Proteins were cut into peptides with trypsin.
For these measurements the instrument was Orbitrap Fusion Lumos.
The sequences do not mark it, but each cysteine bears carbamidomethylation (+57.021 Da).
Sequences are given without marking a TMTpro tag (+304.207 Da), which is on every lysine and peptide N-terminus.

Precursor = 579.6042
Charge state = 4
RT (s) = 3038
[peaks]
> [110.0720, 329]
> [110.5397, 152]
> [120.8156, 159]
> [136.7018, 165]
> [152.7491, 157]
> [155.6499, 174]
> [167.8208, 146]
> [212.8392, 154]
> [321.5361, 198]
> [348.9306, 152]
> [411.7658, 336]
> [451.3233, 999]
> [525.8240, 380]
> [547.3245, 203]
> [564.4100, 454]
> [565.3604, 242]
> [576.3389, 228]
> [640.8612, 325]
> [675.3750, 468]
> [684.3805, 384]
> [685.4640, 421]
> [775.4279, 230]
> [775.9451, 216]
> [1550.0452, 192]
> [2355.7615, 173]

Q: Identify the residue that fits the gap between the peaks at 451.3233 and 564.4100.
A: Observed difference: 113.0867. Matching residue: leucine or isoleucine (L/I). Residue mass: 113.0841.

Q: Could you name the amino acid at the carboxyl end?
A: K (lysine).

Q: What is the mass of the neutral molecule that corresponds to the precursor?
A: 2314.388 Da, calculated as (m/z − 1.00728) × 4.

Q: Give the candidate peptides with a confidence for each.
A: IAPVHIDTESISALIK
Conf.: near certain, 99%
Also possible: n/a

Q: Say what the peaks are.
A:
ion	m/z
y1	451.32
y2	564.41
b4	685.46
b5^2	411.77
b7^2	525.82
b8^2	576.34
b9^2	640.86
b10^2	684.38
b10-H2O^2	675.38
b12-H2O^2	775.43
H immonium	110.07

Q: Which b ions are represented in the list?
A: b4, b5, b7, b8, b9 and b10.

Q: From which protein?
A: Sister chromatid cohesion protein PDS5 homolog B (Pds5b, Q4VA53), residues 608 to 623.

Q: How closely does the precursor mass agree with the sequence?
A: Taking 579.6012 as the calculated m/z, the error equals +5.2 ppm.

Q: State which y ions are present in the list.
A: y1 and y2.